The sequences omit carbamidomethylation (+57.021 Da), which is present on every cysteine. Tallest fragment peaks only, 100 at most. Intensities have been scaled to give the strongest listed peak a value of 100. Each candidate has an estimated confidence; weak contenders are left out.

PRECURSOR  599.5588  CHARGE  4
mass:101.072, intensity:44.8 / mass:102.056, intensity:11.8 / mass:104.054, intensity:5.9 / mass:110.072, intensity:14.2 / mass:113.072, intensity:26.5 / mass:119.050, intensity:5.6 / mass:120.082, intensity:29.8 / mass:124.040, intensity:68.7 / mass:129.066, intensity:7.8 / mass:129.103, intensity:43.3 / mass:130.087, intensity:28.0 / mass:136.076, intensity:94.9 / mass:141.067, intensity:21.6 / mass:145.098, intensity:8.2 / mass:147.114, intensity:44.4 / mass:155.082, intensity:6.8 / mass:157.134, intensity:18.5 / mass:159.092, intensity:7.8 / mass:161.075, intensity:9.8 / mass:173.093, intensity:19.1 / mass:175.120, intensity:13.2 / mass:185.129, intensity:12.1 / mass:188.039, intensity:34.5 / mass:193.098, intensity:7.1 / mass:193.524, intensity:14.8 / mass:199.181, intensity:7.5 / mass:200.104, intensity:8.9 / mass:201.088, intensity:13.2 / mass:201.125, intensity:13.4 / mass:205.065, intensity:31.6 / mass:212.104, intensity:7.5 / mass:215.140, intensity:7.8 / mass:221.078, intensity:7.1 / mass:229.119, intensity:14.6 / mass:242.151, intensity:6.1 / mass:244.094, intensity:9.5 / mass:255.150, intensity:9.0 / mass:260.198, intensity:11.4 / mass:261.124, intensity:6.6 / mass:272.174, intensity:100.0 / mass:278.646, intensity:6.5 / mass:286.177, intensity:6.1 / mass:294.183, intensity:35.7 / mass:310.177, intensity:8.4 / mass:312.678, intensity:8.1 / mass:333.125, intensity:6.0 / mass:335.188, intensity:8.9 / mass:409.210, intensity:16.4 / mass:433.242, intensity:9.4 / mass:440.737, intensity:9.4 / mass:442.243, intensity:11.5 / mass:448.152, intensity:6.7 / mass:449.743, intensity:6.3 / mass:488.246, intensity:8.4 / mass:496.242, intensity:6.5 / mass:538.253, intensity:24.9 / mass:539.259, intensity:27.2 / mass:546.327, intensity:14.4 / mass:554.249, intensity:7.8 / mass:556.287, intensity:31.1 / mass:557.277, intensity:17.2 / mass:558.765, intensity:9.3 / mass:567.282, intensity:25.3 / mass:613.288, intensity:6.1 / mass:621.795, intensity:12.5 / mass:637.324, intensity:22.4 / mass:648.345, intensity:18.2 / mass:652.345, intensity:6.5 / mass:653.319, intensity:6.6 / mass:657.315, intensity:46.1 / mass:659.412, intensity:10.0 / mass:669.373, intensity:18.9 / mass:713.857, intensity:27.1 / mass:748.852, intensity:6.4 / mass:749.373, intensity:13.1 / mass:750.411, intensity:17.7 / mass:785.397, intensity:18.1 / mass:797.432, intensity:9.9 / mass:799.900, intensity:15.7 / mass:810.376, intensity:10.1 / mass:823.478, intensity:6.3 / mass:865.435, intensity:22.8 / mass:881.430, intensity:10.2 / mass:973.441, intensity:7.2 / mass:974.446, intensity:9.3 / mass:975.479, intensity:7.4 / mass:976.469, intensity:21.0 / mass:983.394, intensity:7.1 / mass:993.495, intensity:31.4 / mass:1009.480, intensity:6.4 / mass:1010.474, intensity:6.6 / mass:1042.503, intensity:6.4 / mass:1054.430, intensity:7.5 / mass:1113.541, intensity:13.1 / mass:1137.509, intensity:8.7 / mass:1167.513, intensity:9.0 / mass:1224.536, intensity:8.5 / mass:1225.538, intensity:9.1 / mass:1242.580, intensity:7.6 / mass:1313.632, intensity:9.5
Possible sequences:
1. KQNANLQTAIAEAEQHGEMALK 99%
Calculated monoisotopic mass: 2394.1962 Da
Share of listed intensity explained: 35%
Marked peaks: 101.072 (imm. Q) | 102.056 (imm. E) | 104.054 (imm. M) | 110.072 (imm. H) | 129.103 (y1-H2O) | 130.087 (y1-NH3) | 147.114 (y1) | 260.198 (y2) | 278.646 (b5++) | 286.177 (int TAI) | 335.188 (b6++) | 440.737 (b8-H2O++) | 442.243 (b4) | 449.743 (b8++) | 539.259 (b5-NH3) | 556.287 (b5) | 557.277 (y10++) | 613.288 (y11-NH3++) | 621.795 (y11++) | 648.345 (y6) | 652.345 (b6-NH3) | 657.315 (y12++) | 669.373 (b6) | 713.857 (y13++) | 749.373 (y14++) | 785.397 (y7) | 797.432 (b7) | 799.900 (y15++) | 865.435 (b16-H2O++) | 1042.503 (y9) | 1113.541 (y10) | 1242.580 (y11) | 1313.632 (y12)

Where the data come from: Sample origin: Homo sapiens. Digested with trypsin. Fragmentation was carried out by HCD.